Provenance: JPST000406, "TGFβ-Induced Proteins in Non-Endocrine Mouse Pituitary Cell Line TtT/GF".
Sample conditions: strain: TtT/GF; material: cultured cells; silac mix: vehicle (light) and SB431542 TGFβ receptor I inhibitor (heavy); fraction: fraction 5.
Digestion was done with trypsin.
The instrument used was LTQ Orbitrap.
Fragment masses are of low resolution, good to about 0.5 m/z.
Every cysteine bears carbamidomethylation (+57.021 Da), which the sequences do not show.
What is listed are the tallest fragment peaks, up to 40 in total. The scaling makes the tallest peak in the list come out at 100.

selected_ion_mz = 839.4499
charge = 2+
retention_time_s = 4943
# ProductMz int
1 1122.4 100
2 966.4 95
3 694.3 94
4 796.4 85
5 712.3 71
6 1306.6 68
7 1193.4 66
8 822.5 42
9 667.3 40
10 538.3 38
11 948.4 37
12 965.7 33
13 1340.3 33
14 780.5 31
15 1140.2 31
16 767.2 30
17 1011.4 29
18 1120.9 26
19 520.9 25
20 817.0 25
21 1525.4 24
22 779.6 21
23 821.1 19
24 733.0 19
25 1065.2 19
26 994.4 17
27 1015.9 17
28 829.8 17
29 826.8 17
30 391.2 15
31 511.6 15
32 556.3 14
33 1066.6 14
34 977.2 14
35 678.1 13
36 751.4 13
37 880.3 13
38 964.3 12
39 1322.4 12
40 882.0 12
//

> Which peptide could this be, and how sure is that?
GTNVIAGVWLEEAGQK[+6.0201]
P(correct): 0.99

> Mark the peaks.
mz,ion
538.3,y5
667.3,y6
780.5,y7
966.4,y8
1065.2,y9
1122.4,y10
1193.4,y11
1306.6,y12
556.3,b6
712.3,b8
1011.4,b10
391.2,y4-H2O
751.4,y14-H2O++
880.3,b9-H2O
994.4,b10-NH3
1322.4,b13-H2O
694.3,b8-H2O or y13-H2O++

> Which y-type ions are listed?
y5, y6, y7, y8, y9, y10, y11 and y12.

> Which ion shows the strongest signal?
Ion y10 is the peak at m/z 1122.4: the last 10 residues (GVWLEEAGQK), charge 1+.